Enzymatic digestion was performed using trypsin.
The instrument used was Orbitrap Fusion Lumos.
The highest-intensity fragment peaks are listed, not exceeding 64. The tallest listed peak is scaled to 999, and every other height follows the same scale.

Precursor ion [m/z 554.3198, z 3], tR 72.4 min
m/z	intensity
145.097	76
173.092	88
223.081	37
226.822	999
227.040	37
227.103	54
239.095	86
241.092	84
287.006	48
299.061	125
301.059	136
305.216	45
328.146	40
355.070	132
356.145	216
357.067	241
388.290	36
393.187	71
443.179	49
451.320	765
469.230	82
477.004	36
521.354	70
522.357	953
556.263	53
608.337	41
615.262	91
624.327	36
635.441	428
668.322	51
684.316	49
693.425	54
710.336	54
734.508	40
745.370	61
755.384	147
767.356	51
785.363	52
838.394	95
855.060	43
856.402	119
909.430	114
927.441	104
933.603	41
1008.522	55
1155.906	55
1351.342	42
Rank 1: TASPEEIGAAVLAK[TMTpro]
Confidence: 99%
Mass error: +0.5 ppm
Share of listed intensity explained: 55%
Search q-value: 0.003
Protein's organism: Bdellovibrio bacteriovorus
Observed mass: 1659.938 Da
Fragment assignments:
145.097	76	a2
173.092	88	b2
223.081	37	unknown
226.822	999	unknown
227.040	37	unknown
227.103	54	internal PE
239.095	86	unknown
241.092	84	unknown
287.006	48	unknown
299.061	125	unknown
301.059	136	unknown
305.216	45	cleaved tag
328.146	40	unknown
355.070	132	unknown
356.145	216	internal PEE
357.067	241	unknown
388.290	36	unknown
393.187	71	unknown
443.179	49	internal SPEE
451.320	765	y1
469.230	82	internal PEEI
477.004	36	unknown
521.354	70	unknown
522.357	953	y2
556.263	53	unknown
608.337	41	unknown
615.262	91	b6
624.327	36	unknown
635.441	428	y3
668.322	51	unknown
684.316	49	unknown
693.425	54	unknown
710.336	54	b7-H2O
734.508	40	y4
745.370	61	unknown
755.384	147	unknown
767.356	51	b8-H2O
785.363	52	b8
838.394	95	b9-H2O
855.060	43	unknown
856.402	119	b9
909.430	114	b10-H2O
927.441	104	b10
933.603	41	y7
1008.522	55	unknown
1155.906	55	unknown
1351.342	42	unknown